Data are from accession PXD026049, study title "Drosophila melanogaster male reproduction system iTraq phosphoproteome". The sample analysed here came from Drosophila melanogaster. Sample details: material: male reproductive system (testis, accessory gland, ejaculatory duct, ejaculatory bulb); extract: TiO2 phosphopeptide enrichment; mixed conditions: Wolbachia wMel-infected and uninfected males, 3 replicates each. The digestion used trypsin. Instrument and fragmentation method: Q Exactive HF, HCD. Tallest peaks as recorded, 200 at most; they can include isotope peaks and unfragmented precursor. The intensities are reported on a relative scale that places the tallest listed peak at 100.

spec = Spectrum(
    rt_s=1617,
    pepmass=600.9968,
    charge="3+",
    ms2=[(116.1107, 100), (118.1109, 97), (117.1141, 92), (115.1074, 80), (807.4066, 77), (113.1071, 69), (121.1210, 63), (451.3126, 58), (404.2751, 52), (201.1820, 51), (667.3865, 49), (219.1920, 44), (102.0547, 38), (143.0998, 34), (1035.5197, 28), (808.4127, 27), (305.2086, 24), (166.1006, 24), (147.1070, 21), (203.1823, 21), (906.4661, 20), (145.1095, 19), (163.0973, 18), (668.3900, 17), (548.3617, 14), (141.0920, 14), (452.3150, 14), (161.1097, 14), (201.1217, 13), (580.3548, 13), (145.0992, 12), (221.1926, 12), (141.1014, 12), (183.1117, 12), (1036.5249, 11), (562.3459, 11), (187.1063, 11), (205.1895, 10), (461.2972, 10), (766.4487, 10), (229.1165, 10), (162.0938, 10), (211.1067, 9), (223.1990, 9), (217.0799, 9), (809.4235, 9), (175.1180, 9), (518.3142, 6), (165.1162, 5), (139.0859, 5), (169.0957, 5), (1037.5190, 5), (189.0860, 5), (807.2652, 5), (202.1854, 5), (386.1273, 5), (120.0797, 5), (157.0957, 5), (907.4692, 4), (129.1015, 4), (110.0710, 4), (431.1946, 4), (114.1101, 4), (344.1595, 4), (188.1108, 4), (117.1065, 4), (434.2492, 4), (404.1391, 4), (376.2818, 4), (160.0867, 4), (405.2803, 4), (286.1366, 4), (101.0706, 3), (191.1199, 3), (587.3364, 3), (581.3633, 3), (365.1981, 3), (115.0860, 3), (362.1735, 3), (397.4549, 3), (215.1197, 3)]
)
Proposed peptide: (itraq8)-VGGSSDVEVSEK(itraq8), 0.99
Formula: C62[13C]14H129N19[15N]2O28 | Theoretical neutral mass: 1799.9726 Da | Precursor mass error: -2.3 ppm | Intensity explained: 66% | Cleavages seen: 9 of 11 | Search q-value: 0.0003 | Protein: 60 kDa heat shock protein homolog 2, mitochondrial (Hsp60C, Q9VMN5) | Position in protein: 406-417 | Organism: Drosophila melanogaster | Observed mass: 1799.969 Da
Peak labels:
102.0547: imm. E
113.1071: reporter ion
114.1101: reporter ion
115.1074: reporter ion
116.1107: reporter ion
117.1065: reporter ion
117.1141: reporter ion
118.1109: reporter ion
121.1210: reporter ion
305.2086: intact tag
376.2818: a1
404.2751: b1
405.2803: b1 isotope
451.3126: y1
452.3150: y1 isotope
461.2972: b2
518.3142: b3
562.3459: y2-H2O
580.3548: y2
581.3633: y2 isotope
587.3364: b4-H2O
667.3865: y3
668.3900: y3 isotope
766.4487: y4
807.4066: b6
808.4127: b6 isotope
809.4235: b6 2nd isotope
906.4661: b7
907.4692: b7 isotope
1035.5197: b8
1036.5249: b8 isotope
1037.5190: b8 2nd isotope